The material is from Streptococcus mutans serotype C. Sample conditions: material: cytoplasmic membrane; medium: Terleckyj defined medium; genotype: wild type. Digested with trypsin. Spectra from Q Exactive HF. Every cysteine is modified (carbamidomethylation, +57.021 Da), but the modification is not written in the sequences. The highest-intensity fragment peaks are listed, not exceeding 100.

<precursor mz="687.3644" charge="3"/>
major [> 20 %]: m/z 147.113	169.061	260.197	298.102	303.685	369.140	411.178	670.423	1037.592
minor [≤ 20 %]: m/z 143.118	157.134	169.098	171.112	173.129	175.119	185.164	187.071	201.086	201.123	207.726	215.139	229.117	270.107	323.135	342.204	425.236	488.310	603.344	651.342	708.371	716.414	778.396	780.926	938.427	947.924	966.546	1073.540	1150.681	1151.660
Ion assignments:
- 147.113: y1
- 260.197: y2
- 488.310: y4
- 603.344: y5
- 716.414: y6
- 966.546: y8
- 1037.592: y9
- 1150.681: y10
- 780.926: y13(2+)
- 187.071: b2
- 169.061: b2-18
- 298.102: b3-18
- 369.140: b4-18
- 173.129: internal IS-28
- 201.086: internal EA
- 201.123: internal IS
- 229.117: internal LD
- 342.204: internal ILD
- 411.178: internal SWH
Proposed sequence: EGEAISWHLAHILDLDLK, probability 99%
Precursor mass error: -1.2 ppm; Explained intensity: 60%; Bond coverage: 10 of 17; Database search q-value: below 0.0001; Protein match: DNA topoisomerase 1 (topA, A0AAX1K4Q7); Residues: 104-121; Protein's organism: Streptococcus mutans